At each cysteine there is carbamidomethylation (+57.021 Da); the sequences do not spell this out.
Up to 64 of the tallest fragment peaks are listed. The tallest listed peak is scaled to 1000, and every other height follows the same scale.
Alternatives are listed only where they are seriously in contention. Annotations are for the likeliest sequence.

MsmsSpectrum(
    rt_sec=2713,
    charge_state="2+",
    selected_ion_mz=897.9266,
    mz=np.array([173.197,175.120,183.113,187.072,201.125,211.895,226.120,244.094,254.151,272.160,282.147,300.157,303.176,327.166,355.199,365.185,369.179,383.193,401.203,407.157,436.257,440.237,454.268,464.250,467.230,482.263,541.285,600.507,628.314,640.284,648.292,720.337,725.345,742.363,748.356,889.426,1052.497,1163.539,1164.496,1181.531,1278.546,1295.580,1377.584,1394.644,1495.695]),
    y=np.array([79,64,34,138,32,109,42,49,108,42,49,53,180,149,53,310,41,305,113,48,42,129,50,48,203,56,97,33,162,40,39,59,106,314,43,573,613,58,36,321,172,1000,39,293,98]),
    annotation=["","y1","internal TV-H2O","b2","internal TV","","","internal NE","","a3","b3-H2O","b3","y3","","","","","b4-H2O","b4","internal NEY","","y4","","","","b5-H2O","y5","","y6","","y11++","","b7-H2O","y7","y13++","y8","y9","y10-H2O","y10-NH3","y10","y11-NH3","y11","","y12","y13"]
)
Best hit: EGLTVNEYFNSTHGAR, 99%
Modifications: none | Chemical formula: C77H115N23O27 | Calculated monoisotopic mass: 1793.8333 Da | Mass error: +3.0 ppm | Bonds covered: 13 of 15 | Taxon: Brucella abortus | Precursor neutral mass: 1793.839 Da

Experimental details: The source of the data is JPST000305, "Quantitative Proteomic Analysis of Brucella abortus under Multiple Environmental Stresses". Origin (species): Brucella abortus. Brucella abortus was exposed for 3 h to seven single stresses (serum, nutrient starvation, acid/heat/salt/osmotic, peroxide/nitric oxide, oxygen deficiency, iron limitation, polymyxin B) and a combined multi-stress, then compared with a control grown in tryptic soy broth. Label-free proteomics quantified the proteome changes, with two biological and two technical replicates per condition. The sample: strain: 104-M; material: cells. The enzyme used for digestion was trypsin. The instrument used was Q Exactive.